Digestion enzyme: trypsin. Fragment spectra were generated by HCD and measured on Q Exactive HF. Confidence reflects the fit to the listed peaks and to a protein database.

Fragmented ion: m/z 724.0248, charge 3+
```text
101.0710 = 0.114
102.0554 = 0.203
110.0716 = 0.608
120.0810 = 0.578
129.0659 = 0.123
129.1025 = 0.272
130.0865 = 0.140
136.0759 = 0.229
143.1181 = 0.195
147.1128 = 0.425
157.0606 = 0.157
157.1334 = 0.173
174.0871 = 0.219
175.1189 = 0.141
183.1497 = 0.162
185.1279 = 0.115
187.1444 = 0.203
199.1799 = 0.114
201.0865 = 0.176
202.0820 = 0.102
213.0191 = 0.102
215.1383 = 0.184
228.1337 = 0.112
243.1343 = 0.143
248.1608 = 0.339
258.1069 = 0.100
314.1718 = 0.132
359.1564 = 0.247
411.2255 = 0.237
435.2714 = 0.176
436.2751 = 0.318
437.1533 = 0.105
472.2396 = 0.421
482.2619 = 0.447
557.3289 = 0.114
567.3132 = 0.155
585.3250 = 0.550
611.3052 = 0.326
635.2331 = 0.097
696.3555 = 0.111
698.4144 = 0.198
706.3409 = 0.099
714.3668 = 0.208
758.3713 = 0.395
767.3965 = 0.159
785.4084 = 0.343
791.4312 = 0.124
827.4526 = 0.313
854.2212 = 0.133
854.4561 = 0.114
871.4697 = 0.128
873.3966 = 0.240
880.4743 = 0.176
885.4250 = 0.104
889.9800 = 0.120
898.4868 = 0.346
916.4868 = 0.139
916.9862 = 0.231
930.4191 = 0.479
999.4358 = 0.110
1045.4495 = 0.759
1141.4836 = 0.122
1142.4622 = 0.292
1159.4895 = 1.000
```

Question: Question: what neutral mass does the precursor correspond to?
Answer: 2169.053 Da = 3 × (m/z − 1.00728).

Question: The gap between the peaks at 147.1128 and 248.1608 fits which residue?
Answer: Here the gap is 101.0480, a match for threonine (T) with its residue mass of 101.0477.

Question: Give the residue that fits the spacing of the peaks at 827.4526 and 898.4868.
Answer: The interval measures 71.0342 and matches alanine (A), residue mass 71.0371.

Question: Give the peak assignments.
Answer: y1+ = 147.1128 | y2+ = 248.1608 | y3+ = 411.2255 | y4+ = 482.2619 | y5+ = 611.3052 | y6+ = 758.3713 | y7+ = 873.3966 | y8+ = 930.4191 | y9+ = 1045.4495 | y10+ = 1159.4895 | b2+ = 215.1383 | b4+ = 472.2396 | b5+ = 585.3250 | b6+ = 698.4144 | b7+ = 827.4526 | b8+ = 898.4868 | y1-H2O+ = 129.1025 | y1-NH3+ = 130.0865 | y10-H2O+ = 1141.4836 | y10-NH3+ = 1142.4622 | b5-H2O+ = 567.3132 | b8-H2O+ = 880.4743 | a2+ = 187.1444 | a5+ = 557.3289 | internal AI-CO = 157.1334 | internal AI = 185.1279 | internal EA = 201.0865 | internal IN = 228.1337 | internal IE = 243.1343 | internal EQ = 258.1069 | internal IEA = 314.1718 | internal TEQ = 359.1564 | Q immonium = 101.0710 | E immonium = 102.0554 | F immonium = 120.0810 | Y immonium = 136.0759

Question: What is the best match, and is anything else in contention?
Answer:
#1 ITEQLIEAINN[Deamidated]GDFEAYTK | very strong, 99%

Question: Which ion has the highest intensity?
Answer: Identity of m/z 1159.4895: y10+ - the last 10 residues (NNGDFEAYTK), charge 1+.

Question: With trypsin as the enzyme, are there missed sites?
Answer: None present.

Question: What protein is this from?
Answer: Calcium/calmodulin-dependent protein kinase type II subunit gamma (Camk2g, Q923T9), residues 404 to 422.

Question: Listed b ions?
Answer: b2, b4, b5, b6, b7 and b8.